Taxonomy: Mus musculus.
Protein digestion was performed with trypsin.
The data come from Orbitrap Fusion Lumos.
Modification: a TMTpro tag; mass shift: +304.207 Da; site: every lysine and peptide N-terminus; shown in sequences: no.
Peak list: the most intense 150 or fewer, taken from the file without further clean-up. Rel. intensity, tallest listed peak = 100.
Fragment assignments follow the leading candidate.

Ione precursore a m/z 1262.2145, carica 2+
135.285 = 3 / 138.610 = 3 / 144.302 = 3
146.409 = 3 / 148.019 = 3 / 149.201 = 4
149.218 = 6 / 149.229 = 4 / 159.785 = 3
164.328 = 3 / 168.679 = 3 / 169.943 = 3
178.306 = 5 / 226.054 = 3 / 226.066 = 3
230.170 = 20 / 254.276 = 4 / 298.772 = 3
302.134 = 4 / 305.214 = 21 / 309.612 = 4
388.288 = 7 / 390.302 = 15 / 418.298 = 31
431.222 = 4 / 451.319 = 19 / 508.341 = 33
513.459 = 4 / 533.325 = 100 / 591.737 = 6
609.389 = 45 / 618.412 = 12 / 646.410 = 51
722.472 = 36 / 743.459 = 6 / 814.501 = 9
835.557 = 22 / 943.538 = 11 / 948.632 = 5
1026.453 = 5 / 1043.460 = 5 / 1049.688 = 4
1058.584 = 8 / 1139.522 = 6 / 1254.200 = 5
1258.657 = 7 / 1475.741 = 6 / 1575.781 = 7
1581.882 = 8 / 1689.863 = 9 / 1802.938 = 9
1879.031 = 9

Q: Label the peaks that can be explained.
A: 451.32 -> y1+ +K, 508.34 -> y2+ +G, 609.39 -> y3+ +T, 722.47 -> y4+ +I, 835.56 -> y5+ +I, 948.63 -> y6+ +I, 1049.69 -> y7+ +T, 418.30 -> b1+ +I, 533.33 -> b2+ +D, 646.41 -> b3+ +L, 743.46 -> b4+ +P, 814.50 -> b5+ +A, 943.54 -> b6+ +E, 1258.66 -> b9+ +NSN, 1575.78 -> b12+ +SET, 390.30 -> a1+, 618.41 -> a3+, 305.21 -> tag ion

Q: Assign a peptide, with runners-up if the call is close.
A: {"IDLPAENSNSETIIITGK": "very high, 99%"}

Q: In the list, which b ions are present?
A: b1, b2, b3, b4, b5, b6, b9 and b12.